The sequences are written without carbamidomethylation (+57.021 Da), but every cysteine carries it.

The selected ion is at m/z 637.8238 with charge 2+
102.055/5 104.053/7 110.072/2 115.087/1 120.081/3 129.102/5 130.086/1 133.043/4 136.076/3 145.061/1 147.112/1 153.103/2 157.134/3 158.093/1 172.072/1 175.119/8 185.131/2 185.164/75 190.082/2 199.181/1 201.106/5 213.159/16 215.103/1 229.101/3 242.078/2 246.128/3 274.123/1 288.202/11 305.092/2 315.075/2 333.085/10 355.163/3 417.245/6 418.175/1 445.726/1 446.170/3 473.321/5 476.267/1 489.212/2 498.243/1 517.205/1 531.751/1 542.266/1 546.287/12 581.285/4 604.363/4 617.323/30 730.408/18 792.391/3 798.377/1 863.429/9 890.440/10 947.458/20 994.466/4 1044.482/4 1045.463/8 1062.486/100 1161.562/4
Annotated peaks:
y1 +R: 175.119
y2 +L: 288.202
y3 +E: 417.245
y4 +E: 546.287
y5 +A: 617.323
y6 +L: 730.408
y7 +C: 890.440
y7^2: 445.726
y8 +G: 947.458
y9 +N[+0.9840]: 1062.486
y9^2: 531.751
y10 +V: 1161.562
y10^2: 581.285
b2 +LV: 213.159
y1-17: 158.093
y9-18: 1044.482
y9-17: 1045.463
a2: 185.164
int. LA-28: 157.134
int. LA: 185.131
int. VN[+0.9840]: 215.103
int. CL-28: 246.128
int. CL: 274.123
int. N[+0.9840]GC: 333.085
int. N[+0.9840]GCL: 446.170
imm E: 102.055
imm C(cam): 133.043
Ranking:
- LVN[+0.9840]GCLAEELR 0.99
Theoretical neutral mass: 1273.6336 Da; Mass error: -0.5 ppm; Neutral mass: 1273.633 Da; Residues whose order the peaks leave open: none

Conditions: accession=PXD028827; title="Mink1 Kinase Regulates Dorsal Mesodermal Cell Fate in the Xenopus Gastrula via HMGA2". The sample was taken from Xenopus tropicalis. The sample: material: whole embryo lysate, soluble fraction; genotype: mink1 crispant; treatment: Cas9 with mink1 sgRNA injection; time: stage 11.5. Which instrument? LTQ Orbitrap Elite.